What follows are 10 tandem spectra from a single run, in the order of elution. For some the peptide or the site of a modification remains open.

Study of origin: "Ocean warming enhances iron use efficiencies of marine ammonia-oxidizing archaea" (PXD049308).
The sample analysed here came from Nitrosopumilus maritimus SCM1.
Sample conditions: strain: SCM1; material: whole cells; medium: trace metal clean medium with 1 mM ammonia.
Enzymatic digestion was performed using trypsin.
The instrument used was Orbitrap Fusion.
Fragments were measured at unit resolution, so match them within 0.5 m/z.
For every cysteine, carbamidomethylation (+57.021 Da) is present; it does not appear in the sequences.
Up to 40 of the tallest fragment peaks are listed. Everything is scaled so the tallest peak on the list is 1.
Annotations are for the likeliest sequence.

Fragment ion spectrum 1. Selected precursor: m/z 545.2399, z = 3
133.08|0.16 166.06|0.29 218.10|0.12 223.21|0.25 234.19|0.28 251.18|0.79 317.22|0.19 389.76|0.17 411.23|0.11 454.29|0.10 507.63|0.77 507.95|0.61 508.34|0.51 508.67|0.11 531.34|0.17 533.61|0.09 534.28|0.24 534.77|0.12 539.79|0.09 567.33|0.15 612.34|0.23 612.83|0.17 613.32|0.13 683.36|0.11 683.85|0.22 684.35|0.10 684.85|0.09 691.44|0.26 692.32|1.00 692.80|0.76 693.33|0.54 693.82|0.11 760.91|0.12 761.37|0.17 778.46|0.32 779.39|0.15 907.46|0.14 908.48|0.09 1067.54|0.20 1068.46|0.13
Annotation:
531.34: y4
691.44: y5 +C
778.46: y6 +S
907.46: y7 +E
454.29: y7^2
1067.54: y8 +C
534.28: y8^2
612.34: y10^2 +GV
692.32: y11^2 +C
760.91: y12^2 +H
507.63: y12^3
251.18: b2 +LH
411.23: b3 +C
567.33: b5 +GV
683.36: y11-H2O^2
223.21: a2
389.76: y6^2 or y9^3
779.39: y6 iso1
908.48: y7 iso1
1068.46: y8 iso1
Top hit: LHCGVCESCNNRK [firm, 99%]
Formula: C62H104N24O22S3; Calculated monoisotopic mass: 1632.6919 Da; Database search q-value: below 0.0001; Species: Nitrosopumilus maritimus; Precursor neutral mass: 1632.698 Da

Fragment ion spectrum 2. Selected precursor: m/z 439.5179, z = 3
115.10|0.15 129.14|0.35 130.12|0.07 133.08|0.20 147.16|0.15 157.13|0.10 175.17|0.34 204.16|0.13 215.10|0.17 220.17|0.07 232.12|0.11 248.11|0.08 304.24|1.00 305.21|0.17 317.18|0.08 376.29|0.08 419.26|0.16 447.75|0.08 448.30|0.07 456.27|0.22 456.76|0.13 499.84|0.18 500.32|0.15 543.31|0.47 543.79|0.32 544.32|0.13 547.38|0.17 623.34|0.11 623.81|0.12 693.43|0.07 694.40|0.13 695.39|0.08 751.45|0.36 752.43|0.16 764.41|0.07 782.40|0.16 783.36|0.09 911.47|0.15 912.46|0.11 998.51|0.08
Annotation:
175.17: y1 +R
304.24: y2 +E
419.26: y3 +D
547.38: y4 +K
694.40: y5 +F
751.45: y6 +G
376.29: y6^2
911.47: y7 +C
456.27: y7^2
998.51: y8 +S
499.84: y8^2
543.31: y9^2 +S
232.12: b2 +AC
157.13: y1-H2O
204.16: a2
623.34: b6 or y10^2
752.43: y6 iso1
912.46: y7 iso1
Top hit: ACSSCGFKDER [firm, 99%]
Formula: C51H81N17O20S2; Calculated monoisotopic mass: 1315.5285 Da; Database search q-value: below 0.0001; Species: Nitrosopumilus maritimus; Precursor neutral mass: 1315.532 Da

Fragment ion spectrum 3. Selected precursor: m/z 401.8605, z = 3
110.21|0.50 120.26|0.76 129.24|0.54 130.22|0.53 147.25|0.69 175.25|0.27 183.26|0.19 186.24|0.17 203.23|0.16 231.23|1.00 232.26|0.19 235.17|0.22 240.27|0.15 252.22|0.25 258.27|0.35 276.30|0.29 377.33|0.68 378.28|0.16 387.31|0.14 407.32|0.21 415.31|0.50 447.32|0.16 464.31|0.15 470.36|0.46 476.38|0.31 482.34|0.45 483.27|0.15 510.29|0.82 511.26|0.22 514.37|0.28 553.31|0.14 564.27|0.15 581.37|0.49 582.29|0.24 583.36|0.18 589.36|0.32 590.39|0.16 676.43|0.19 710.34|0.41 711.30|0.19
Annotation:
147.25: y1 +K
276.30: y2 +E
377.33: y3 +T
476.38: y4 +V
676.43: y6 +AE
407.32: y7^2 +H
464.31: y8^2 +N
129.24: y1-H2O
510.29: b4-H2O
110.21: imm(H)
120.26: imm(F)
378.28: y3 iso1
511.26: b4-H2O iso1
Top hit: EFNHAEVTEK [firm, 99%]
Formula: C52H78N14O19; Calculated monoisotopic mass: 1202.5568 Da; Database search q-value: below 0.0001; Species: Nitrosopumilus maritimus; Precursor neutral mass: 1202.560 Da

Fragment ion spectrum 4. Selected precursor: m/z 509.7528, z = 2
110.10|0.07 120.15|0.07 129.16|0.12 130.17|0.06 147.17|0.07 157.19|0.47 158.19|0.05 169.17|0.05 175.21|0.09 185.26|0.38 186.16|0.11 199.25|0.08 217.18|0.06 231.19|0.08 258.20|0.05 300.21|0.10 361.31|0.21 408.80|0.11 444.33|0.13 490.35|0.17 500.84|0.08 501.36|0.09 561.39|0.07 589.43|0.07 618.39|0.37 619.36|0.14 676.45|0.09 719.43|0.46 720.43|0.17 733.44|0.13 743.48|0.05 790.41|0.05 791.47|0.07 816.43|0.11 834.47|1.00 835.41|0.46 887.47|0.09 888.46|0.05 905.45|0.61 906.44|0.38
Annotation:
175.21: y1 +R
361.31: y2 +W
490.35: y3 +E
561.39: y4 +A
618.39: y5 +G
719.43: y6 +T
834.47: y7 +D
905.45: y8 +A
185.26: b2 +IA
300.21: b3 +D
408.80: y7-H2O^2
887.47: y8-H2O
444.33: y8-H2O^2
157.19: a2
816.43: y7-H2O or a8
500.84: p-H2O^2
619.36: y5 iso1
720.43: y6 iso1
835.41: y7 iso1
906.44: y8 iso1
Top hit: IADTGAEWR [firm, 99%]
Formula: C44H67N13O15; Calculated monoisotopic mass: 1017.4880 Da; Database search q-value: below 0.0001; Species: Nitrosopumilus maritimus; Precursor neutral mass: 1017.491 Da

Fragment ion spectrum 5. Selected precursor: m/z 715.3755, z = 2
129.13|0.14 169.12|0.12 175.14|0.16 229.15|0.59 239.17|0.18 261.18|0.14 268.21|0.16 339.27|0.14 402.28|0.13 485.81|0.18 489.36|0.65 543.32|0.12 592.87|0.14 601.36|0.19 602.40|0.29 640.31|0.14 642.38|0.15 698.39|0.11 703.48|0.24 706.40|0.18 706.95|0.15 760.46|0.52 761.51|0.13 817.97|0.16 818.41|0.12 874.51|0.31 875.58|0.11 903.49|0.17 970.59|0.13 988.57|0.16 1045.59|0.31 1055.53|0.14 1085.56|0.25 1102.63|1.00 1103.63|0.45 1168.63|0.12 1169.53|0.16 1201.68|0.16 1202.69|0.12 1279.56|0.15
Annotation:
175.14: y1 +R
402.28: y3 +NI
489.36: y4 +S
602.40: y5 +I
703.48: y6 +T
760.46: y7 +G
874.51: y8 +N
988.57: y9 +N
1045.59: y10 +G
1102.63: y11 +G
1201.68: y12 +V
601.36: y12^2
229.15: b2 +ID
970.59: y9-H2O
485.81: y9-H2O^2
1085.56: y11-NH3
642.38: a7
706.40: p-H2O^2
761.51: y7 iso1
875.58: y8 iso1
1103.63: y11 iso1
1202.69: y12 iso1
Top hit: IDVGGNNGTISNIR [firm, 99%]
Formula: C58H100N20O22; Calculated monoisotopic mass: 1428.7321 Da; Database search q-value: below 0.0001; Precursor neutral mass: 1428.736 Da

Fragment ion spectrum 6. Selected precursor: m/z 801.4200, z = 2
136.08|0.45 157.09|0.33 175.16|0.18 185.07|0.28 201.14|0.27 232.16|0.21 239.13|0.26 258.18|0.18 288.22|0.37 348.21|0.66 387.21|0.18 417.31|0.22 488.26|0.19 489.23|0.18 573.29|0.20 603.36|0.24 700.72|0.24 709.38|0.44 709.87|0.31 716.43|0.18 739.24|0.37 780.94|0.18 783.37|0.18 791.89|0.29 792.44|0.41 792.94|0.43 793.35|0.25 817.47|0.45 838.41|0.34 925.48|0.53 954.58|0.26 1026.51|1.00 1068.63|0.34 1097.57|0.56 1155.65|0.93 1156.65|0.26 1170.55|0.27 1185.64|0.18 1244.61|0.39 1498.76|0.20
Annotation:
175.16: y1 +R
288.22: y2 +I
417.31: y3 +E
603.36: y5 +AD
716.43: y6 +L
817.47: y7 +T
954.58: y8 +H
1068.63: y9 +N
1155.65: y10 +S
709.38: y12^2 +YV
185.07: b2 +AI
348.21: b3 +Y
1185.64: b11
157.09: a2 or y1-H2O
792.44: p-H2O^2
136.08: imm(Y)
1156.65: y10 iso1
Top hit: AIYVSNHTLADEIR [firm, 99%]
Formula: C70H112N20O23; Calculated monoisotopic mass: 1600.8209 Da; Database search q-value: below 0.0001; Species: Nitrosopumilus maritimus; Precursor neutral mass: 1600.825 Da

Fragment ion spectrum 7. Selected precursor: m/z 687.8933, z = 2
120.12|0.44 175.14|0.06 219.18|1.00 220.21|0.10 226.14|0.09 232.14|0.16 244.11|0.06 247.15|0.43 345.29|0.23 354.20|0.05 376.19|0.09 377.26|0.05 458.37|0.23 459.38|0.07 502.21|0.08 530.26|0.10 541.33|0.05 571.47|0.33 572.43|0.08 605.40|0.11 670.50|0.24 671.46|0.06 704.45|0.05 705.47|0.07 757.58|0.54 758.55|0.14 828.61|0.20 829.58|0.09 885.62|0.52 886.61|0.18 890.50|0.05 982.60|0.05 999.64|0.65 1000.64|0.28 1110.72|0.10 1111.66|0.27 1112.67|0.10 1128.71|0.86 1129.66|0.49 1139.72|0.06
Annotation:
175.14: y1 +R
232.14: y2 +G
345.29: y3 +L
458.37: y4 +I
571.47: y5 +I
670.50: y6 +V
757.58: y7 +S
828.61: y8 +A
885.62: y9 +G
999.64: y10 +N
1128.71: y11 +E
247.15: b2 +FV
376.19: b3 +E
705.47: b7
982.60: y10-NH3
1110.72: y11-H2O
1111.66: y11-NH3
605.40: y12-H2O^2
530.26: b5-NH3
219.18: a2
459.38: y4 iso1
572.43: y5 iso1
671.46: y6 iso1
758.55: y7 iso1
829.58: y8 iso1
886.61: y9 iso1
1000.64: y10 iso1
1112.67: y11-NH3 iso1
1129.66: y11 iso1
Top hit: FVENGASVIILGR [firm, 99%]
Formula: C62H103N17O18; Calculated monoisotopic mass: 1373.7667 Da; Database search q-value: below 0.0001; Species: Nitrosopumilus maritimus; Precursor neutral mass: 1373.772 Da

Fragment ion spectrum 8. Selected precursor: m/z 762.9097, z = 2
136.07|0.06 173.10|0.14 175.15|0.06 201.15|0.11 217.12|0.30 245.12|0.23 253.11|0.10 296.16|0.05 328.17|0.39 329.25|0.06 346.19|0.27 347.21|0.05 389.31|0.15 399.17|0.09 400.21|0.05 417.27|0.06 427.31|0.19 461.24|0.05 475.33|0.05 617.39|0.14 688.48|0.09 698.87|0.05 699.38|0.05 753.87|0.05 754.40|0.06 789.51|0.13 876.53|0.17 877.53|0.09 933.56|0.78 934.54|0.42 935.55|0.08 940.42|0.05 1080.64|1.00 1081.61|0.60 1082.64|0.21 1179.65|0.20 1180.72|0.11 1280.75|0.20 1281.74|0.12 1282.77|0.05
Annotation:
175.15: y1 +R
389.31: y3 +TI
617.39: y5 +LD
688.48: y6 +A
789.51: y7 +T
876.53: y8 +S
933.56: y9 +G
1080.64: y10 +F
1179.65: y11 +V
1280.75: y12 +T
245.12: b2 +ML
346.19: b3 +T
328.17: b3-H2O
427.31: b4-H2O
217.12: a2
417.27: a4
753.87: p-H2O^2
877.53: y8 iso1
934.54: y9 iso1
1081.61: y10 iso1
1180.72: y11 iso1
1281.74: y12 iso1
Top hit: MLTVFGSTALDTIR [firm, 99%]
Formula: C67H113N17O21S; Calculated monoisotopic mass: 1523.8018 Da; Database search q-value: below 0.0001; Species: Nitrosopumilus maritimus; Precursor neutral mass: 1523.805 Da

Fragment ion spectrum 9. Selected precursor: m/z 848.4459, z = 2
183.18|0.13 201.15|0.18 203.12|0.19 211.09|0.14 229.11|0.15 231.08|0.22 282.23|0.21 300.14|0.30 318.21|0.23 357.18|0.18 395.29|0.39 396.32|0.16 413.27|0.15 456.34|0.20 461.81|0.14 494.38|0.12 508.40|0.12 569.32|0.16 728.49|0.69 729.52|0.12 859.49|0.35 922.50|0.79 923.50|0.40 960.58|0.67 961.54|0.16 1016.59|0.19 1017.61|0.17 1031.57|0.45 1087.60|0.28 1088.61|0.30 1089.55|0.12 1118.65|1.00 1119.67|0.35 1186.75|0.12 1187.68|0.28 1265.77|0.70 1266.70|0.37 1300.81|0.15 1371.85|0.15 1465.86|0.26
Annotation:
728.49: y6
859.49: y7 +M
960.58: y8 +T
1031.57: y9 +A
1118.65: y10 +S
1265.77: y11 +F
1465.86: y13 +SL
231.08: b2 +VM
318.21: b3 +S
300.14: b3-H2O
413.27: b4-H2O
203.12: a2
729.52: y6 iso1
961.54: y8 iso1
1119.67: y10 iso1
1266.70: y11 iso1
Top hit: VMSLFSATMPTEILR [firm, 99%]
Formula: C75H126N18O22S2; Calculated monoisotopic mass: 1694.8735 Da; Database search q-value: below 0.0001; Species: Nitrosopumilus maritimus; Precursor neutral mass: 1694.877 Da

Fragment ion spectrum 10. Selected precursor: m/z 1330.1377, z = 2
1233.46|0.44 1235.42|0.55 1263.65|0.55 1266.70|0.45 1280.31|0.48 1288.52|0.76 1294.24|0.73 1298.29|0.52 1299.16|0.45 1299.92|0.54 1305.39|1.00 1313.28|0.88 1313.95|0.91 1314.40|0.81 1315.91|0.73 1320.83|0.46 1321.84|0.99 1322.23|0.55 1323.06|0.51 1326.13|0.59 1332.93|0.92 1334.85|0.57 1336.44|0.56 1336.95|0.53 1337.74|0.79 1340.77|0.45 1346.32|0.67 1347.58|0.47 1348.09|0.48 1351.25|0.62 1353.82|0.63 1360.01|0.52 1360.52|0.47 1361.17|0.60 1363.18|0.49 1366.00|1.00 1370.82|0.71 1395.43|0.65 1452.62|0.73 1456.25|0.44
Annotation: no assignments
Top hit: DIPDLEGMVVVGEIGGDSEEMLAQR [tentative, 60%]
Precursor neutral mass: 2658.261 Da